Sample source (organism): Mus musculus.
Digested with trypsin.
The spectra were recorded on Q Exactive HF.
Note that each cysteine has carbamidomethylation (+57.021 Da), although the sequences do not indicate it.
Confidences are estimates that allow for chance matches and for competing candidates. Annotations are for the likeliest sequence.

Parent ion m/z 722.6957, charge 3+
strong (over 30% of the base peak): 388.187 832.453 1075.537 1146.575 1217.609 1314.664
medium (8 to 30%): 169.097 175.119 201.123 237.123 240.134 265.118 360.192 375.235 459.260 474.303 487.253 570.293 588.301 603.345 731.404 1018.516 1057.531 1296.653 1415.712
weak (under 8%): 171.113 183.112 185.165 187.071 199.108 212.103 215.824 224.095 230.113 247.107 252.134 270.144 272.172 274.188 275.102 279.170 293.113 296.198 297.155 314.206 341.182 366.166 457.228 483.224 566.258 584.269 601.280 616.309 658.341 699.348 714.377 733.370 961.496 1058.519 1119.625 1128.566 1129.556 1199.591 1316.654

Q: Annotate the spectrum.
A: {"175.119": "y1", "274.188": "y2", "375.235": "y3", "474.303": "y4", "603.345": "y5", "731.404": "y6", "832.453": "y7", "961.496": "y8", "1018.516": "y9", "1075.537": "y10", "1146.575": "y11", "1217.609": "y12", "1314.664": "y13", "1415.712": "y14", "275.102": "b2", "388.187": "b3", "487.253": "b4", "588.301": "b5", "714.377": "y6-NH3", "1057.531": "y10-H2O", "1058.519": "y10-NH3", "1128.566": "y11-H2O", "1129.556": "y11-NH3", "1199.591": "y12-H2O", "1296.653": "y13-H2O", "699.348": "y14-H2O++", "570.293": "b5-H2O", "247.107": "a2", "360.192": "a3", "459.260": "a4", "169.097": "int PA", "171.113": "int TP-CO", "183.112": "int VT-H2O", "187.071": "int GE", "199.108": "int TP", "201.123": "int VT", "212.103": "int TQ-H2O", "230.113": "int TQ", "237.123": "int TY-CO", "240.134": "int PAA", "252.134": "int TPA-H2O", "265.118": "int TY", "270.144": "int TPA", "296.198": "int LVT-H2O", "297.155": "int PAAG", "314.206": "int LVT", "341.182": "int TPAA", "366.166": "int TYT"}

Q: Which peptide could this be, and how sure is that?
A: (pyro)-QYLVTYTPAAGGETQEVTVR (99%)